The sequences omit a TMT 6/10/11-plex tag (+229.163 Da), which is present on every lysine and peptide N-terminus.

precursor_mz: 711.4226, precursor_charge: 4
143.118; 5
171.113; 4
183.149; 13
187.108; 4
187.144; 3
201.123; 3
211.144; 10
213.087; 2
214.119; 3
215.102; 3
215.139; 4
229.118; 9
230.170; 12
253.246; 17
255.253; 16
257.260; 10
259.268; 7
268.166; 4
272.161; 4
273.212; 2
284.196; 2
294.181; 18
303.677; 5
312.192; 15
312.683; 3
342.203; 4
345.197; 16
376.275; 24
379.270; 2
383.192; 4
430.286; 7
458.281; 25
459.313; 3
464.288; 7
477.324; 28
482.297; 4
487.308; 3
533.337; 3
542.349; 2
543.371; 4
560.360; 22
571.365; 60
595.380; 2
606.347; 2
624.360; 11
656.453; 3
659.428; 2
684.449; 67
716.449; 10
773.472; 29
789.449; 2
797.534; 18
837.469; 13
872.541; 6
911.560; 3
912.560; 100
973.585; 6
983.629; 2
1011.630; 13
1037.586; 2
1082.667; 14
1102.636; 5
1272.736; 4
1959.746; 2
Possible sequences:
1) DILLLDVAPLTLGIETVGGVM(+15.99)TK	99%
Mods: oxidation on M21
Formula: C123[13C]8H226N26[15N]2O38S
Precursor mass error: +2.5 ppm
Share of listed intensity explained: 89%
Bond coverage: 13 of 22
Measured neutral mass: 2841.661 Da
Fragment matches:
376.28  y1 +K
477.32  y2 +T
624.36  y3 +M(+15.99)
312.68  y3^2+
837.47  y6 +GGV
1037.59  y8 +TV
345.20  b1 +D
458.28  b2 +I
571.37  b3 +L
684.45  b4 +L
797.53  b5 +L
912.56  b6 +D
1011.63  b7 +V
1082.67  b8 +A
459.31  y2-H2O
560.36  y3-CH4SO
606.35  y3-H2O
303.68  y3-H2O^2+
659.43  y4-CH4SO
716.45  y5-CH4SO
773.47  y6-CH4SO
872.54  y7-CH4SO
973.59  y8-CH4SO
1102.64  y9-CH4SO
1272.74  y11-CH4SO
430.29  a2
543.37  a3
656.45  a4
983.63  a7
143.12  VA-CO internal
171.11  VA internal
183.15  PL-CO internal
187.11  DV-CO internal
187.14  LT-CO internal
201.12  TV internal
211.14  PL internal
214.12  VGG internal
215.10  DV internal
215.14  LT internal
229.12  LD internal
268.17  VAP internal
272.16  TLG internal
284.20  LGI internal
294.18  PLT-H2O internal
312.19  PLT internal
342.20  LLD internal
383.19  DVAP internal
482.30  PLTLG internal
595.38  PLTLGI internal
230.17  tag ion

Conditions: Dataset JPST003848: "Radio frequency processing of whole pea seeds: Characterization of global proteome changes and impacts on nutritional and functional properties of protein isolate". organism=Lathyrus oleraceus subsp. oleraceus. Sample conditions: material: seed protein isolate. Enzyme used for proteolysis: trypsin. Acquisition instrument: Q Exactive.